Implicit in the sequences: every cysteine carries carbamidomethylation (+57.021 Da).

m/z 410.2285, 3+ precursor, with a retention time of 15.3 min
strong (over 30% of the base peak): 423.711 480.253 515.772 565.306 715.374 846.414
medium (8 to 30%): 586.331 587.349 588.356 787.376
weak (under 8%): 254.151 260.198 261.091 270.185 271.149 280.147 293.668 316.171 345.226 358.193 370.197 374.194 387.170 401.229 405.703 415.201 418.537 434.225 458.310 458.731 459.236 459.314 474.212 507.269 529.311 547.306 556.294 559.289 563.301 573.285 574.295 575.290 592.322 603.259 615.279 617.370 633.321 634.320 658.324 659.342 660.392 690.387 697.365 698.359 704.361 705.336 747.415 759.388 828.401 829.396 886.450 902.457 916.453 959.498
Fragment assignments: y4 = 529.31, y5 = 586.33, y5^2+ = 293.67, y6 = 715.37, y6^2+ = 358.19, y7 = 846.41, y7^2+ = 423.71, y8 = 959.50, y8^2+ = 480.25, y9^2+ = 515.77, y10^2+ = 565.31, b3 = 270.19, y6-H2O = 697.37, y7-H2O = 828.40, y7-NH3 = 829.40, y7-NH3^2+ = 415.20, ME internal = 261.09, AIM internal = 316.17, MEGR internal = 474.21
First choice: VVAIMEGREPK [very strong, 99%]
Modified residues: none | Elemental formula: C53H93N15O16S | Theoretical neutral mass: 1227.6645 Da | Precursor mass error: -0.7 ppm | Bond coverage: 7 of 10 | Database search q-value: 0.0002 | From protein: Chaperone protein DnaK (dnaK, A0AAE6KSK2) | Residues: 15-25 | Precursor neutral mass: 1227.664 Da | Cleavage: one end was not made by the enzyme | Stretches of unproven order: R8-K11

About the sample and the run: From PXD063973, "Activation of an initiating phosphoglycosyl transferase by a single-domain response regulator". Origin (species): Myxococcus xanthus DK 1622. Conditions of this sample: strain: DK1622 background; material: cells. The protein sample was treated with trypsin for digestion. These are HCD spectra acquired on Orbitrap Exploris 480.